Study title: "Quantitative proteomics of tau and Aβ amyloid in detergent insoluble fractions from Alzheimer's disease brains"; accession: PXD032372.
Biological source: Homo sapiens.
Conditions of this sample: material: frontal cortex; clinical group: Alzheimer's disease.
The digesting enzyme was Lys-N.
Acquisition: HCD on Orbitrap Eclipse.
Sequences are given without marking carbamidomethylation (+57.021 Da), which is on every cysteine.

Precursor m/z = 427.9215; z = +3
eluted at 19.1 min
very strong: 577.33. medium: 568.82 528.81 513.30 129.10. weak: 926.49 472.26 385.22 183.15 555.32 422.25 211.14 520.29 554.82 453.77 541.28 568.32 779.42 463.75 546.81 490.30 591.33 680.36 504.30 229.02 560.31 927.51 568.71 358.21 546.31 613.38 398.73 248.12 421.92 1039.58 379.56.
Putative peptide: KPLFVRHRTQ - 0.99
Modified residues: none
Chemical formula: C58H96N20O13
Calculated mass: 1280.7466 Da
Precursor mass error: -3.0 ppm
Share of listed intensity explained: 82%
Observed mass: 1280.743 Da
Order not fixed by the main ion series: V5-R6, H7-R8, T9-Q10
Annotation: 248.12 = y2, 541.28 = y4, 398.73 = y6^2+, 472.26 = y7^2+, 528.81 = y8^2+, 577.33 = y9^2+, 385.22 = y9^3+, 680.36 = y5-NH3, 779.42 = y6-NH3, 926.49 = y7-NH3, 463.75 = y7-NH3^2+, 1039.58 = y8-NH3, 520.29 = y8-NH3^2+, 568.32 = y9-H2O^2+, 568.82 = y9-NH3^2+, 421.92 = parent-H2O^3+, 422.25 = parent-NH3^3+, 183.15 = internal PL-CO, 211.14 = internal PL, 358.21 = internal PLF, 613.38 = internal PLFVR